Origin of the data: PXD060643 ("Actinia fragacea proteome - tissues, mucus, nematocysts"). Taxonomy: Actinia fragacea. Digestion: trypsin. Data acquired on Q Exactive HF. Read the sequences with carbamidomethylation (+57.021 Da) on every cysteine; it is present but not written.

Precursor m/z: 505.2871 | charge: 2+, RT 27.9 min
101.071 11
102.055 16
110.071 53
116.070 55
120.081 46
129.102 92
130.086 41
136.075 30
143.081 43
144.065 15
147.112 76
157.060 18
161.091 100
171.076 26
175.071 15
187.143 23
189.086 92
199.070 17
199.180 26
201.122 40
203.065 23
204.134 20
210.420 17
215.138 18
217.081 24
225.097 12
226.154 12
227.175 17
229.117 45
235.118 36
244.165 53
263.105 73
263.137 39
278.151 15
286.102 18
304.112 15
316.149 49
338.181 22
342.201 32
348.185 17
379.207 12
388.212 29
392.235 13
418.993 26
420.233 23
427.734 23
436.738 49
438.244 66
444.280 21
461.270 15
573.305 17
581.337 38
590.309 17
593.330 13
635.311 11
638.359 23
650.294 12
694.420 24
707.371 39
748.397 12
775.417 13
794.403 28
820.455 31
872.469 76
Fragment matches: {"147.11": "y1 +K", "244.17": "y2 +P", "444.28": "y4 +SL", "581.34": "y5 +H", "694.42": "y6 +I", "203.07": "b2 +SD", "316.15": "b3 +I", "129.10": "y1-H2O", "130.09": "y1-NH3", "226.15": "y2-H2O", "635.31": "b6-H2O", "748.40": "b7-H2O", "175.07": "a2", "338.18": "internal IHS", "342.20": "internal DII", "110.07": "imm(H)"}
Peptide: SDIIHSLPK
Est. probability: 99%
Could also be: none
Modified residues: none | Chemical formula: C45H76N12O14 | Theoretical neutral mass: 1008.5604 Da | Share of listed intensity explained: 28% | Bond coverage: 6 of 8 | Neutral mass: 1008.560 Da